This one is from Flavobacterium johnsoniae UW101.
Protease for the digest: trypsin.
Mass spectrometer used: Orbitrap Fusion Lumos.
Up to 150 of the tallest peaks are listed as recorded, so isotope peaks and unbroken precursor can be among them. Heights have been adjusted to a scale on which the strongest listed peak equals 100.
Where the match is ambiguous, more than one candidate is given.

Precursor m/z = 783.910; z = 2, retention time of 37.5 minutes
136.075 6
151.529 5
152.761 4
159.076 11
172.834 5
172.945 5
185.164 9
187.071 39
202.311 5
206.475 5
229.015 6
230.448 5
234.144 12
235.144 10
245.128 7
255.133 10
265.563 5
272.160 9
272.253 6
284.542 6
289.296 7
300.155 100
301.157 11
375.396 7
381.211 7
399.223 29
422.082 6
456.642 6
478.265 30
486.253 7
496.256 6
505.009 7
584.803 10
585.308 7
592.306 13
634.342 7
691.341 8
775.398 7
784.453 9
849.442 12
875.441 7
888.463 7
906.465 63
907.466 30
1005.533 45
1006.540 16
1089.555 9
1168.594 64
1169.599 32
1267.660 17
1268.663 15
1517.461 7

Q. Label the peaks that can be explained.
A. 234.144: y2 +SK, 381.211: y3 +F, 478.265: y4 +P, 592.306: y5 +N, 849.442: y7 +KE, 906.465: y8 +G, 1005.533: y9 +V, 1168.594: y10 +Y, 584.803: y10++, 1267.660: y11 +V, 634.342: y11++, 187.071: b2 +DA, 300.155: b3 +L, 399.223: b4 +V, 1089.555: b10, 159.076: a2, 272.160: a3, 775.398: parent-NH3++, 245.128: internal PF, 136.075: immonium Y, 301.157: b3 M+1, 585.308: y10++ M+1, 907.466: y8 M+1, 1006.540: y9 M+1, 1169.599: y10 M+1, 1268.663: y11 M+1

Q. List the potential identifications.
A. DALVYVGKENPFSK - 0.99

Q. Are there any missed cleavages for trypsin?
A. 1, located after K8.